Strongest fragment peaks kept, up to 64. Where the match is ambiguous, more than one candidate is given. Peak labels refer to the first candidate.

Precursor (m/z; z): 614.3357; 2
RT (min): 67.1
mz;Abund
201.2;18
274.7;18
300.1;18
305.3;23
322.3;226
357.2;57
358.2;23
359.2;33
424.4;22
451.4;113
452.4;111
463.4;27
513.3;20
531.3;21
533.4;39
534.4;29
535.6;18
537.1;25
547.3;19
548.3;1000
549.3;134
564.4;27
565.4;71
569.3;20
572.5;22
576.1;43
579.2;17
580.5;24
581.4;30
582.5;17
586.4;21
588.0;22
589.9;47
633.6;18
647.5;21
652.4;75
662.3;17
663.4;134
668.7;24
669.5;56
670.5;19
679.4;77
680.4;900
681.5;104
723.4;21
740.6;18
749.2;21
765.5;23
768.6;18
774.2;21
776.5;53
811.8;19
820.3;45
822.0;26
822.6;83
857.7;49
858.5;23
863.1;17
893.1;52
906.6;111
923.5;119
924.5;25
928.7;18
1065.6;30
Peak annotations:
y4	548.3
b3	680.4
y2	322.3
y4 M+1	549.3
y5	663.4
y3	451.4
b5	906.6
b1	452.4
b3 M+1	681.5
a3	652.4
b2	565.4
y6	776.5
y2-17	305.3
a1	424.4
y4-17	531.3
Interpretation: (itraq8)-FLDPEFR (confidence 98%)
Formula: C51[13C]7H86N13[15N]O15
Mass error: -2.8 ppm
Neutral mass: 1226.657 Da

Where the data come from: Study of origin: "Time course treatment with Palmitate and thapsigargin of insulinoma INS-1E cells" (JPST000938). Taxon: Rattus rattus. The sample: material: INS-1E insulinoma cells; strain: INS-1E. Digest: trypsin. Instrument used: LTQ Orbitrap Velos. Fragmentation used: CID. The fragment scans are low resolution (about ±0.5 m/z).